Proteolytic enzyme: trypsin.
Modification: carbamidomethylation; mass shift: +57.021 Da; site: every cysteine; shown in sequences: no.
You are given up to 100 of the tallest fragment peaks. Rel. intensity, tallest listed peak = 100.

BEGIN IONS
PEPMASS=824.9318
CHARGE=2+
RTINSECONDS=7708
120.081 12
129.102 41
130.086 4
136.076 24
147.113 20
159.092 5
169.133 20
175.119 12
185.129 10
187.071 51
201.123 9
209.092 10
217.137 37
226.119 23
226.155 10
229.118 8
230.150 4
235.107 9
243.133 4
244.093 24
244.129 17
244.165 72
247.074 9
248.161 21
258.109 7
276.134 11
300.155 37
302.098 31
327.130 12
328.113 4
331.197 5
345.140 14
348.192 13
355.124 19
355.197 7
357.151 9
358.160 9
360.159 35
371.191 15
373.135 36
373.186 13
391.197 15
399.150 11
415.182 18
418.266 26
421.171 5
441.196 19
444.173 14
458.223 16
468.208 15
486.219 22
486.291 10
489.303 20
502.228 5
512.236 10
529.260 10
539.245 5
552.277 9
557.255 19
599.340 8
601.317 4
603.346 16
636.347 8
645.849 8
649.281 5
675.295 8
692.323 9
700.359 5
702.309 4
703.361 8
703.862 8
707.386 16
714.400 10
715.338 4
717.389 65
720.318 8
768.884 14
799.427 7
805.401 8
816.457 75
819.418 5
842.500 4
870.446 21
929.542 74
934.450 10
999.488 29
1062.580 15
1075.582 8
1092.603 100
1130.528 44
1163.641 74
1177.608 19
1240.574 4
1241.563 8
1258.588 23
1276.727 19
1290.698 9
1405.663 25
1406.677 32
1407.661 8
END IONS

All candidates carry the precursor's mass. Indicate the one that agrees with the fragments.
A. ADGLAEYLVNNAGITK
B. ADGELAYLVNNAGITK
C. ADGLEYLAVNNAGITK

Candidate B, ADGELAYLVNNAGITK. Count the b and y ions that match: 13 for A, 17 for B and 12 for C.

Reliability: confident, 99%
Peak labels:
mz,ion
147.11,y_1
248.16,y_2
418.27,y_4
489.30,y_5
603.35,y_6
717.39,y_7
816.46,y_8
929.54,y_9
1092.60,y_10
1163.64,y_11
1276.73,y_12
187.07,b_2
244.09,b_3
373.14,b_4
486.22,b_5
557.26,b_6
720.32,b_7
129.10,y_1-H2O
130.09,y_1-NH3
230.15,y_2-H2O
700.36,y_7-NH3
799.43,y_8-NH3
1075.58,y_10-NH3
355.12,b_4-H2O
468.21,b_5-H2O
539.25,b_6-H2O
702.31,b_7-H2O
345.14,a_4
458.22,a_5
529.26,a_6
692.32,a_7
185.13,LA internal
235.11,AY internal
243.13,EL internal
300.16,GEL internal
302.10,DGE internal
348.19,LAY internal
357.15,NNAG internal
371.19,GELA internal
415.18,DGEL internal
136.08,Imm-Y